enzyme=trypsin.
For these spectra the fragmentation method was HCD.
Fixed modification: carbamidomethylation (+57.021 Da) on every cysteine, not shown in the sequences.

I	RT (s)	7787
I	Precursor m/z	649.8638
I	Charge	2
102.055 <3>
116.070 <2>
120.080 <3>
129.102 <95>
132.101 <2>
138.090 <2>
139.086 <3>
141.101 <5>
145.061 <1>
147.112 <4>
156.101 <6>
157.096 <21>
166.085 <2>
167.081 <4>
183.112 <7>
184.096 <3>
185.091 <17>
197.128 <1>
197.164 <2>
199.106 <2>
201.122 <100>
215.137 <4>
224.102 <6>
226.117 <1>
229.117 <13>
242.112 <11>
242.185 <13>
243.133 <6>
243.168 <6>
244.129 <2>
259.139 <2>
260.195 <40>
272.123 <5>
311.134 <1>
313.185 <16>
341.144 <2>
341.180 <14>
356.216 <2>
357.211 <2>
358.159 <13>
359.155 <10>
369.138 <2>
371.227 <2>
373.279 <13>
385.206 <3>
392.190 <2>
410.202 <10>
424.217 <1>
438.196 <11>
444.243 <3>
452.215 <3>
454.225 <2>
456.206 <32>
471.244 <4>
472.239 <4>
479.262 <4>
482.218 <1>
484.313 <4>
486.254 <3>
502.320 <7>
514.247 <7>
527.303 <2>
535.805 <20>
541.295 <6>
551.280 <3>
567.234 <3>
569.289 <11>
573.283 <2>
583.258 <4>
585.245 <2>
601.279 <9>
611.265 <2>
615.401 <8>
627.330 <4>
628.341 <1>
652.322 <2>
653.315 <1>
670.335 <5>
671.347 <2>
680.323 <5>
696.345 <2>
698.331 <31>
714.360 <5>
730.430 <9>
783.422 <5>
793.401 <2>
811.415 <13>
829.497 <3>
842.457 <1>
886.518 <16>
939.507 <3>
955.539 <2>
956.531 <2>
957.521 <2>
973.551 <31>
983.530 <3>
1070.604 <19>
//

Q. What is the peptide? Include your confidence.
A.
- DLPSGVDIEIKL, 0.99

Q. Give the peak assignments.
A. 102.055 (E immonium) | 132.101 (y1) | 201.122 (a2) | 224.102 (int. PSG-H2O) | 226.117 (int. SGV-H2O) | 229.117 (b2) | 242.112 (int. PSG) | 242.185 (y2-H2O) | 243.168 (y2-NH3) | 244.129 (int. SGV) | 260.195 (y2) | 272.123 (int. GVD) | 341.180 (int. PSGV) | 356.216 (int. IEI) | 358.159 (int. DIE) | 359.155 (int. SGVD) | 371.227 (int. EIK) | 373.279 (y3) | 385.206 (int. GVDI) | 452.215 (b5-H2O) | 456.206 (int. PSGVD) | 471.244 (int. DIEI) | 484.313 (y4-H2O) | 502.320 (y4) | 535.805 (y10(2+)) | 541.295 (a6) | 551.280 (b6-H2O) | 569.289 (b6) | 615.401 (y5) | 730.430 (y6) | 829.497 (y7) | 886.518 (y8) | 955.539 (y9-H2O) | 956.531 (y9-NH3) | 973.551 (y9) | 1070.604 (y10)

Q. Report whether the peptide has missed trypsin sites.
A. Total missed: 1 (after K11).

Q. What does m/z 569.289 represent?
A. The peak at m/z 569.289 belongs to b6, i.e. the first 6 residues (DLPSGV), charge 1+.

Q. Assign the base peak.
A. m/z 201.122 is labelled a2, which refers to the first 2 residues (DL), charge 1+, minus CO.

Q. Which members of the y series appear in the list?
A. y1, y2, y3, y4, y5, y6, y7, y8, y9 and y10.